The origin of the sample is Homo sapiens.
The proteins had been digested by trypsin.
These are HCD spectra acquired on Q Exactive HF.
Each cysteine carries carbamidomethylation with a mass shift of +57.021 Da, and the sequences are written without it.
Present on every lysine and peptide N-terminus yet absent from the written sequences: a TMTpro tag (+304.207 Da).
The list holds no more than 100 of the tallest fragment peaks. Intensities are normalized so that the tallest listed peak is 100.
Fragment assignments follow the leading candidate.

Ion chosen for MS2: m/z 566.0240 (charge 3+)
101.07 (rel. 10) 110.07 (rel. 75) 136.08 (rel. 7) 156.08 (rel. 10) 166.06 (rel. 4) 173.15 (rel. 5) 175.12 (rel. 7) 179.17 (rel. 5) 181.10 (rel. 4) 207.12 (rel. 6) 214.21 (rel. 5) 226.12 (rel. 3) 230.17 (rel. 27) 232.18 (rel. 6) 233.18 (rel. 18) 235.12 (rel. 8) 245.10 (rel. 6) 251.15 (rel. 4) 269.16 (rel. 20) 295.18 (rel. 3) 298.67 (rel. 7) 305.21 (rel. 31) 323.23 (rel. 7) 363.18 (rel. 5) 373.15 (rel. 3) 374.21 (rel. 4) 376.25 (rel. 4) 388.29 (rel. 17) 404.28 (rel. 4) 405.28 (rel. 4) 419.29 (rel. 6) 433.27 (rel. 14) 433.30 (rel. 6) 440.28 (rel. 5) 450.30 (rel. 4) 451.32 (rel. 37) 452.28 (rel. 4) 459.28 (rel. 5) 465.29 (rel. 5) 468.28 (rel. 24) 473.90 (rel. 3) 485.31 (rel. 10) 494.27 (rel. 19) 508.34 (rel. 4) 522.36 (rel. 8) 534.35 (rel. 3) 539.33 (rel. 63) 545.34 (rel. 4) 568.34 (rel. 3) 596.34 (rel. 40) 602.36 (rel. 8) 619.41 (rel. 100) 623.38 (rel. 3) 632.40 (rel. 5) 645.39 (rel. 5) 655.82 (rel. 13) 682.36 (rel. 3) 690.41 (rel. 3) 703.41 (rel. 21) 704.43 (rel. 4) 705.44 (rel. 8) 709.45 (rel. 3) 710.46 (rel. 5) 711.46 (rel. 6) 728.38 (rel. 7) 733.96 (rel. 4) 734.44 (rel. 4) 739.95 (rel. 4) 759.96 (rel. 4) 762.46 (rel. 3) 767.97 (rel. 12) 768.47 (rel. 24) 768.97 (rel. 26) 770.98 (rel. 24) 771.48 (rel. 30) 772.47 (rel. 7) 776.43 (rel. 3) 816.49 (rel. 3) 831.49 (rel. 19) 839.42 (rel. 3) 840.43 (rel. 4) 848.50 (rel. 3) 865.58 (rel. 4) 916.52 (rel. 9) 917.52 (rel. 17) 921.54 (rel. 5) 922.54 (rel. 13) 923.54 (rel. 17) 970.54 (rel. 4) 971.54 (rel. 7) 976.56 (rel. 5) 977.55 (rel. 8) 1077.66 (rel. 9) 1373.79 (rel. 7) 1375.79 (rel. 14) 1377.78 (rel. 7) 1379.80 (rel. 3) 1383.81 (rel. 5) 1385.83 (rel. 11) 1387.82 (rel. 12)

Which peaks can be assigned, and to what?
451.32 y1+ +K, 522.36 y2+ +A, 619.41 y3+ +P, 734.44 y4+ +D, 831.49 y5+ +P, 632.40 y6++ +K, 433.27 b1+ +Q, 865.58 b2+ +K, 433.30 b2++, 1077.66 b4+ +PD, 539.33 b4++, 623.38 b6++ +PA, 405.28 a1+, 645.39 KPD internal, 101.07 Q immonium, 305.21 intact tag

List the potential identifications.
- QKPDPAK 0.99

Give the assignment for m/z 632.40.
Ion: y6++. m/z: 632.40. Corresponds to the last 6 residues (KPDPAK), charge 2+.

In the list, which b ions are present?
b1, b2, b4 and b6.